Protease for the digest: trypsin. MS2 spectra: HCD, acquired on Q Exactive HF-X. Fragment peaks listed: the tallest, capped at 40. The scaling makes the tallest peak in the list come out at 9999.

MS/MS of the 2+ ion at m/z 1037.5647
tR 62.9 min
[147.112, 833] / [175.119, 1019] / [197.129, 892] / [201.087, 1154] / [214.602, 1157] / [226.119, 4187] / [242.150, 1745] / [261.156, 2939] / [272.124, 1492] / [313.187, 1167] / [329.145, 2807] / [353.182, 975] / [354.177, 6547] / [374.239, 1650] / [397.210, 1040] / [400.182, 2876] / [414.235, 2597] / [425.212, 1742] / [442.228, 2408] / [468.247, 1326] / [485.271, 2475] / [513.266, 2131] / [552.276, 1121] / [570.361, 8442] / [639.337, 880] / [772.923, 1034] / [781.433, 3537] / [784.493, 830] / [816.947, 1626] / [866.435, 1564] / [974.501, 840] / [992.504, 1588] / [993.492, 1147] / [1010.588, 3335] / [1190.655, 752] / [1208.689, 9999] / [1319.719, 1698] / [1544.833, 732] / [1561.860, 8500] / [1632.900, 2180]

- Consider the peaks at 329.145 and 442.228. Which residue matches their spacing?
  Subtraction gives 113.083, which matches the residue mass of leucine or isoleucine (L/I) (113.084).

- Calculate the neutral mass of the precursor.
  Computed: 2073.115 Da. Method: (m/z − 1.00728) × 2.

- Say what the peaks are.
  y1 +K 147.112
y2 +N 261.156
y3 +I 374.239
y5 +PV 570.361
y7 +TL 784.493
y9 +PE 1010.588
y11 +PT 1208.689
y14 +PQQ 1561.860
y14²⁺ 781.433
y15 +A 1632.900
y15²⁺ 816.947
b2 +AE 201.087
b3 +A 272.124
b4 +G 329.145
b5 +I 442.228
b6 +A 513.266
b9 +PQQ 866.435
y12-NH3 1319.719
y14-NH3 1544.833
y14-NH3²⁺ 772.923
a5 414.235
a6 485.271
int. PV 197.129
int. PQ 226.119
int. AGI 242.150
int. AGIA 313.187
int. PQQ 354.177
int. APQQ 425.212
int. PQQPT 552.276
int. PTPETL 639.337

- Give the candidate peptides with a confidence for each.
  AEAGIAPQQPTPETLPVINK [99%]

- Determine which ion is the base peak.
  The identity of the m/z 1208.689 peak is y11: the last 11 residues (PTPETLPVINK), charge 1+.

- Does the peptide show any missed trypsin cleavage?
  There are none.